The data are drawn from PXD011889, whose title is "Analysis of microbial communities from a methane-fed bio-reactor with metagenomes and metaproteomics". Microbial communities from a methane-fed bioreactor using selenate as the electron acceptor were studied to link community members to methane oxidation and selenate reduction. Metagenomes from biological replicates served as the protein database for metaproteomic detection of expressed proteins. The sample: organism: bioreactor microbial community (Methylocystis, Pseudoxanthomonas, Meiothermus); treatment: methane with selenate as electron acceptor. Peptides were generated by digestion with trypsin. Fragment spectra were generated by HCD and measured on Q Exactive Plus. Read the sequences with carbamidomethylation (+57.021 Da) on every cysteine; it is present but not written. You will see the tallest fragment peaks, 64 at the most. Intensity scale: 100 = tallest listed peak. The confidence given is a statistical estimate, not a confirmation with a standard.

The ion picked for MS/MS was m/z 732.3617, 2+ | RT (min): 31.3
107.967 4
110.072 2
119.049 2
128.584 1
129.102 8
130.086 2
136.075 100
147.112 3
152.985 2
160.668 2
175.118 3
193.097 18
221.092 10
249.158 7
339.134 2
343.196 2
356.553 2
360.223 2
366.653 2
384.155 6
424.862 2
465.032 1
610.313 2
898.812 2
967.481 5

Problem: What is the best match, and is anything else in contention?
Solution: GYYLGSNVSYNVK (99%)

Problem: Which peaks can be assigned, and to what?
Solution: 129.102 = y1-18; 130.086 = y1-17; 136.075 = immonium Y; 147.112 = y1; 193.097 = a2; 221.092 = b2; 343.196 = y3-17; 360.223 = y3; 384.155 = b3; 610.313 = y5; 967.481 = y9

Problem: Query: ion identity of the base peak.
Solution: Ion immonium Y is the peak at m/z 136.075: the immonium ion of tyrosine.